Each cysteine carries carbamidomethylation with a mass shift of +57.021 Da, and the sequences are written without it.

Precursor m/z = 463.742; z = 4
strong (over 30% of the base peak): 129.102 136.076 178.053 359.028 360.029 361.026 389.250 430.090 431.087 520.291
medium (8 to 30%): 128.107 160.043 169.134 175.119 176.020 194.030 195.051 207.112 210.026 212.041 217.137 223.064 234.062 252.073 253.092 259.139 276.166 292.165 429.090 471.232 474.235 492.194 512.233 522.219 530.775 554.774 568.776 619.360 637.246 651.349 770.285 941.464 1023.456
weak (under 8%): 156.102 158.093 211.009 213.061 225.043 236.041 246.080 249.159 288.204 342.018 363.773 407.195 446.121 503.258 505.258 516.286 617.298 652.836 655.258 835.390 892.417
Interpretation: YKDDQKGMIGPVMITR, 0.98
PTMs: none
Elemental formula: C80H134N22O24S2
Cleavages seen: 10 of 15
Precursor neutral mass: 1850.939 Da
Residues whose order the peaks leave open: Y1-K2, Q5-G7, M8-G10
Peak identities:
136.08 → imm(Y)
158.09 → y1-NH3
175.12 → y1
259.14 → y2-NH3
276.17 → y2
292.17 → b2
389.25 → y3
407.20 → b3
520.29 → y4
522.22 → b4
568.78 → b10++
617.30 → b11++
619.36 → y5
835.39 → b7

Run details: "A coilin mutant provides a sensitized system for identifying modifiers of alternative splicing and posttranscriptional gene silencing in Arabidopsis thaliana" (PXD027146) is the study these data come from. In terms of species, the sample is from Arabidopsis thaliana. Experimental condition: strain: Col-0; material: seedlings; time: 2 weeks old. Protease used: trypsin. Tandem mass spectra were obtained on Q Exactive by means of HCD fragmentation.